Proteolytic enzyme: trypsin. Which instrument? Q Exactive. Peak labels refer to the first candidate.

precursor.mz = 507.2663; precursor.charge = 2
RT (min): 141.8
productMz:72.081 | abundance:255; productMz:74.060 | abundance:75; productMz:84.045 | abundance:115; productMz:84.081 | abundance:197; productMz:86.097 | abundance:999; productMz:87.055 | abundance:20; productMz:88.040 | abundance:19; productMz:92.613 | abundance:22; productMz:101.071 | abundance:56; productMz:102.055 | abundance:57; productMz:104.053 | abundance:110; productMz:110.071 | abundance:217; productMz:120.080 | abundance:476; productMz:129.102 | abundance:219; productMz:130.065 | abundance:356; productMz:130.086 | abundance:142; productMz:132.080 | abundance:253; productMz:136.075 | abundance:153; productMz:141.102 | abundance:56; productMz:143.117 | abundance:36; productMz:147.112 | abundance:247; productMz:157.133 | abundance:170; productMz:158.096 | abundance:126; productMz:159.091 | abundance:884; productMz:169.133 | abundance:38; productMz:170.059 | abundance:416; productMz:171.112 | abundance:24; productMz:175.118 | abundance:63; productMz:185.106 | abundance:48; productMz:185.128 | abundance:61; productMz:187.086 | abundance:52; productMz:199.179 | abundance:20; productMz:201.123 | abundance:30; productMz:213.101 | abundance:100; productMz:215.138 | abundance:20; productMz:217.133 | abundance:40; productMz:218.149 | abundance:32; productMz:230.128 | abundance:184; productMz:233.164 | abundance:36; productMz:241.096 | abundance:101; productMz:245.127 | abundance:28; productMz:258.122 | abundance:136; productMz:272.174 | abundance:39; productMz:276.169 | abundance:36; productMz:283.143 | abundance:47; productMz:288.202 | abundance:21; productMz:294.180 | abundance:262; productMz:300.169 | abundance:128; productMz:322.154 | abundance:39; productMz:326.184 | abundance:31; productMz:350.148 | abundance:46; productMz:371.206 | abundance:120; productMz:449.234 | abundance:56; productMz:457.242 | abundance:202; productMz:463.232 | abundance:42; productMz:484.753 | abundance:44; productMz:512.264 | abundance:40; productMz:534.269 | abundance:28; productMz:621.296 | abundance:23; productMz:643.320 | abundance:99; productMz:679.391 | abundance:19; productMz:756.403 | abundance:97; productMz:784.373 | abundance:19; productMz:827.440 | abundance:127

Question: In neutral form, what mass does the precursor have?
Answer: Computed: 1012.518 Da. Method: (m/z − 1.00728) × 2.

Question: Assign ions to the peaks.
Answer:
84.081 → immonium K-NH3
86.097 → immonium L/I
120.080 → immonium F
129.102 → y1-H2O
130.086 → y1-NH3
136.075 → immonium Y
147.112 → y1
157.133 → AL-CO internal
159.091 → immonium W
185.128 → AL internal
230.128 → a2
258.122 → b2
272.174 → LW-CO internal
276.169 → y2-H2O
294.180 → y2
300.169 → LW internal
322.154 → WY-CO internal
350.148 → WY internal
371.206 → b3
457.242 → y3
463.232 → LWY internal
534.269 → ALWY internal
643.320 → y4
756.403 → y5
827.440 → y6

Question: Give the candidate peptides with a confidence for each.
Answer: WALWYFK
Assignment confidence: very strong
Close rivals: none found